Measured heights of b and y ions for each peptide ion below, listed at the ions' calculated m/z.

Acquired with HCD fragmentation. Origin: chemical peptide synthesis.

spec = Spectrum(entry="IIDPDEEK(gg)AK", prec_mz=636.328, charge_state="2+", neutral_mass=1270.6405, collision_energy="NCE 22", peak_list=[(147.113, 2, "y1"), (218.150, 2, "y2"), (227.175, 39, "b2"), (342.202, 42, "b3"), (460.288, 2, "y3"), (465.730, 39, "y7 2+"), (523.243, 66, "y8 2+"), (579.786, 13, "y9 2+"), (589.330, 3, "y4"), (683.325, 1, "b6"), (718.373, 3, "y5"), (833.400, 3, "y6"), (930.453, 78, "y7"), (1045.480, 100, "y8"), (1054.505, 1, "b8"), (1125.542, 2, "b9"), (1158.564, 5, "y9")])

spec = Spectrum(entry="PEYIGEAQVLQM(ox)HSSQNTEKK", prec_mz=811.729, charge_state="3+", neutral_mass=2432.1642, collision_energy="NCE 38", peak_list=[(147.113, 7, "y1"), (227.103, 100, "b2"), (275.208, 14, "y2"), (390.166, 44, "b3"), (404.250, 2, "y3"), (503.250, 4, "b4"), (505.298, 3, "y4"), (619.341, 4, "y5"), (689.314, 4, "b6"), (747.400, 2, "y6"), (760.351, 3, "b7"), (834.432, 6, "y7"), (872.936, 1, "y15 2+"), (888.410, 3, "b8"), (921.464, 11, "y8"), (965.968, 1, "y17 2+"), (987.478, 2, "b9"), (1058.522, 8, "y9"), (1205.558, 2, "y10"), (1333.616, 1, "y11"), (1446.701, 2, "y12")])

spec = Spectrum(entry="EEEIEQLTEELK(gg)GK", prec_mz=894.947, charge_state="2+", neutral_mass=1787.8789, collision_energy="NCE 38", peak_list=[(147.113, 5, "y1"), (204.134, 28, "y2"), (259.092, 77, "b2"), (388.135, 71, "b3"), (446.272, 100, "y3"), (501.219, 12, "b4"), (559.356, 42, "y4"), (630.262, 6, "b5"), (688.399, 27, "y5"), (758.320, 3, "b6"), (817.441, 22, "y6"), (871.404, 2, "b7"), (918.489, 51, "y7"), (1031.573, 26, "y8"), (1159.632, 10, "y9"), (1288.674, 17, "y10"), (1401.758, 3, "y11")])

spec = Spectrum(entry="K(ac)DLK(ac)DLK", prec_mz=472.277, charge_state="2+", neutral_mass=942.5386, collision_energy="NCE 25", peak_list=[(147.113, 33, "y1"), (260.197, 100, "y2"), (286.140, 53, "b2"), (375.224, 27, "y3"), (399.224, 40, "b3"), (545.329, 31, "y4"), (569.329, 16, "b4"), (658.413, 78, "y5"), (684.356, 76, "b5"), (773.440, 69, "y6"), (797.440, 9, "b6")])

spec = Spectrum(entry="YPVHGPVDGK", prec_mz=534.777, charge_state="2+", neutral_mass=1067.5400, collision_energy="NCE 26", peak_list=[(147.113, 5, "y1"), (204.134, 70, "y2"), (261.123, 26, "b2"), (319.161, 8, "y3"), (355.185, 16, "y7 2+"), (360.192, 17, "b3"), (404.719, 22, "y8 2+"), (453.246, 100, "y9 2+"), (497.251, 25, "b4"), (515.282, 7, "y5"), (554.272, 7, "b5"), (572.304, 46, "y6"), (709.363, 55, "y7"), (750.393, 9, "b7"), (808.431, 29, "y8"), (865.420, 61, "b8"), (905.484, 7, "y9"), (922.442, 7, "b9")])

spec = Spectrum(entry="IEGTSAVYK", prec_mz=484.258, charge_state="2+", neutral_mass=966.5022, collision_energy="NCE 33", peak_list=[(147.113, 18, "y1"), (243.134, 32, "b2"), (300.155, 4, "b3"), (310.176, 59, "y2"), (409.245, 20, "y3"), (480.282, 11, "y4"), (567.314, 15, "y5"), (668.361, 6, "y6"), (725.383, 100, "y7"), (854.425, 63, "y8")])

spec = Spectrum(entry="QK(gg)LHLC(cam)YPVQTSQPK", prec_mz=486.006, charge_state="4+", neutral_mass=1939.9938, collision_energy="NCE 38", peak_list=[(147.113, 21, "y1"), (244.166, 100, "y2"), (311.177, 3, "b4 2+"), (367.719, 20, "b5 2+"), (371.204, 5, "b2"), (372.224, 4, "y3"), (394.219, 7, "y7 2+"), (447.734, 32, "b6 2+"), (459.256, 23, "y4"), (524.273, 3, "y13 3+"), (529.266, 20, "b7 2+"), (560.304, 53, "y5"), (577.792, 4, "b8 2+"), (621.347, 7, "b4"), (688.362, 28, "y6"), (734.431, 7, "b5"), (849.425, 3, "b13 2+"), (894.461, 8, "b6"), (1057.525, 6, "b7")])

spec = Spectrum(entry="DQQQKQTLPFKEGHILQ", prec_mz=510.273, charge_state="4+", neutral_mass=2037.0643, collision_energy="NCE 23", peak_list=[(147.076, 16, "y1"), (244.093, 9, "b2"), (260.160, 5, "y2"), (314.656, 2, "b5 2+"), (356.866, 3, "y9 3+"), (372.151, 2, "b3"), (378.685, 2, "b6 2+"), (429.209, 7, "b7 2+"), (485.751, 5, "b8 2+"), (491.256, 2, "b12 3+"), (500.210, 3, "b4"), (510.263, 100, "b13 3+"), (513.628, 5, "y13 3+"), (534.795, 53, "y9 2+"), (555.950, 6, "b14 3+"), (591.338, 6, "y10 2+"), (593.644, 19, "b15 3+"), (599.000, 20, "y15 3+"), (628.305, 1, "b5"), (631.339, 6, "b16 3+"), (641.861, 8, "y11 2+"), (696.367, 2, "y6"), (705.891, 6, "y12 2+"), (833.421, 7, "b14 2+"), (857.411, 3, "b7"), (889.963, 2, "b15 2+"), (1068.584, 2, "y9")])

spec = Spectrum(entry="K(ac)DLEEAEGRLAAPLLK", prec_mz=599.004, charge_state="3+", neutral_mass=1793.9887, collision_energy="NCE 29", peak_list=[(147.113, 11, "y1"), (260.197, 8, "y2"), (286.140, 37, "b2"), (399.224, 15, "b3"), (469.811, 13, "y9 2+"), (470.334, 10, "y4"), (528.266, 5, "b4"), (534.332, 6, "y10 2+"), (535.759, 2, "b9 2+"), (541.371, 3, "y5"), (569.851, 18, "y11 2+"), (592.301, 2, "b10 2+"), (612.408, 2, "y6"), (627.820, 3, "b11 2+"), (634.372, 36, "y12 2+"), (657.309, 2, "b5"), (663.338, 9, "b12 2+"), (698.893, 57, "y13 2+"), (711.865, 3, "b13 2+"), (725.492, 2, "y7"), (755.435, 100, "y14 2+"), (768.407, 4, "b14 2+"), (812.949, 69, "y15 2+"), (824.949, 1, "b15 2+"), (857.389, 1, "b7"), (938.615, 1, "y9"), (1325.670, 4, "b12")])

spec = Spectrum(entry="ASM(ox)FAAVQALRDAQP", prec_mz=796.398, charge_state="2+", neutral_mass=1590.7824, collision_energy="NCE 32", peak_list=[(116.071, 46, "y1"), (159.076, 6, "b2"), (244.129, 8, "y2"), (306.112, 58, "b3"), (453.180, 35, "b4"), (524.217, 41, "b5"), (581.805, 4, "b11 2+"), (586.294, 31, "y5"), (595.254, 33, "b6"), (639.319, 12, "b12 2+"), (674.838, 2, "b13 2+"), (694.323, 16, "b7"), (699.378, 23, "y6"), (770.416, 41, "y7"), (822.381, 5, "b8"), (893.419, 7, "b9"), (898.474, 78, "y8"), (997.543, 70, "y9"), (1006.503, 2, "b10"), (1068.580, 100, "y10"), (1139.617, 55, "y11"), (1162.604, 7, "b11"), (1277.631, 12, "b12"), (1286.685, 33, "y12"), (1348.668, 29, "b13"), (1476.726, 15, "b14")])

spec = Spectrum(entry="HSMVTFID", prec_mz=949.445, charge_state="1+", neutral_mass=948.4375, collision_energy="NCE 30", peak_list=[(225.098, 96, "b2"), (247.129, 8, "y2"), (356.139, 77, "b3"), (394.197, 4, "y3"), (455.207, 100, "b4"), (495.245, 5, "y4"), (556.255, 34, "b5"), (703.323, 65, "b6"), (816.407, 41, "b7")])

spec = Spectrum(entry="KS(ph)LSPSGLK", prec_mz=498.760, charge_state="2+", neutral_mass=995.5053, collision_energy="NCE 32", peak_list=[(147.113, 65, "y1"), (260.197, 13, "y2"), (296.101, 13, "b2"), (317.218, 19, "y3"), (404.250, 7, "y4"), (496.217, 4, "b4"), (501.303, 100, "y5"), (588.335, 61, "y6"), (701.419, 85, "y7"), (737.323, 11, "b7"), (850.407, 9, "b8"), (868.418, 33, "y8")])